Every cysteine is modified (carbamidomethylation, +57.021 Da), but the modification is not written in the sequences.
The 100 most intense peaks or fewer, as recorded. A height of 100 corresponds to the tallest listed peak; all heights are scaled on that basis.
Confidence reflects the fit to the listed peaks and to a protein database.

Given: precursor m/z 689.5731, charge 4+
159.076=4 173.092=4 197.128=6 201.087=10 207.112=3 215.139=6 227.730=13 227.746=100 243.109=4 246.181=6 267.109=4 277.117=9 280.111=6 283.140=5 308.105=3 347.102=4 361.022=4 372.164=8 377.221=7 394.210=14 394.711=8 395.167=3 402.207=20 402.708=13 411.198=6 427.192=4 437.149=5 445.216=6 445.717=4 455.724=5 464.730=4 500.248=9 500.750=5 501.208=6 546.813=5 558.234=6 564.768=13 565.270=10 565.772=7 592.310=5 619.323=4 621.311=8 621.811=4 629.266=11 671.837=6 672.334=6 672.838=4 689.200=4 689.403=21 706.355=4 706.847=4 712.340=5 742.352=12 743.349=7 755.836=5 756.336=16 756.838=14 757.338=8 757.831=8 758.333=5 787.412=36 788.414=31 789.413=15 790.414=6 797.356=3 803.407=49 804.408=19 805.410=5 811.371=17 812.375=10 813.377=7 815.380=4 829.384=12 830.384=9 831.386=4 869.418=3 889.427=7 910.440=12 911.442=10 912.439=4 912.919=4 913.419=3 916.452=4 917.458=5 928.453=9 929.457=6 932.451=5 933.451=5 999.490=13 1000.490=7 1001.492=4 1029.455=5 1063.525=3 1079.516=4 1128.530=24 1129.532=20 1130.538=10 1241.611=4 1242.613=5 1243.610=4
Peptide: AYHEQLSVAEITSSCFEPNSQMVK, confident, 99%
Modifications: only the fixed ones | Explained intensity: 57% | Bonds covered: 17 of 23 | Precursor neutral mass: 2754.263 Da
Labelled peaks: 173.092 = int(AE-CO), 197.128 = int(IT-H2O), 201.087 = int(AE), 207.112 = a(2), 215.139 = int(IT), 246.181 = y(2), 267.109 = int(HE), 277.117 = int(FE), 280.111 = int(CF-CO), 308.105 = int(CF), 372.164 = b(3), 377.221 = y(3), 395.167 = int(HEQ), 402.207 = y(7)^2+, 402.708 = y(7)^2+ 13C, 427.192 = int(PNSQ), 437.149 = int(CFE), 455.724 = b(8)-H2O^2+, 464.730 = b(8)^2+, 500.248 = b(9)^2+, 500.750 = b(9)^2+ 13C, 501.208 = b(4), 558.234 = int(YHEQ), 564.768 = b(10)^2+, 565.270 = b(10)^2+ 13C, 565.772 = b(10)^2+ 13C2, 592.310 = y(5), 621.311 = b(11)^2+, 621.811 = b(11)^2+ 13C, 629.266 = b(5), 671.837 = b(12)^2+, 672.334 = b(12)^2+ 13C, 672.838 = b(12)^2+ 13C2, 706.355 = y(6), 742.352 = b(6), 743.349 = b(6) 13C, 803.407 = y(7), 804.408 = y(7) 13C, 805.410 = y(7) 13C2, 811.371 = b(7)-H2O, 812.375 = b(7)-H2O 13C, 813.377 = b(7)-H2O 13C2, 829.384 = b(7), 830.384 = b(7) 13C, 831.386 = b(7) 13C2, 910.440 = b(8)-H2O, 911.442 = b(8)-H2O 13C, 912.439 = b(8)-H2O 13C2, 928.453 = b(8), 929.457 = b(8) 13C, 932.451 = y(8), 933.451 = y(8) 13C, 999.490 = b(9), 1000.490 = b(9) 13C, 1001.492 = b(9) 13C2, 1079.516 = y(9), 1128.530 = b(10), 1129.532 = b(10) 13C, 1130.538 = b(10) 13C2, 1241.611 = b(11), 1242.613 = b(11) 13C, 1243.610 = b(11) 13C2

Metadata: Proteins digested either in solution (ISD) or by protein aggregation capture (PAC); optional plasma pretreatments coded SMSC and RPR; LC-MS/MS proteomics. The peptides come from proteins digested with trypsin. Fragmentation method: HCD.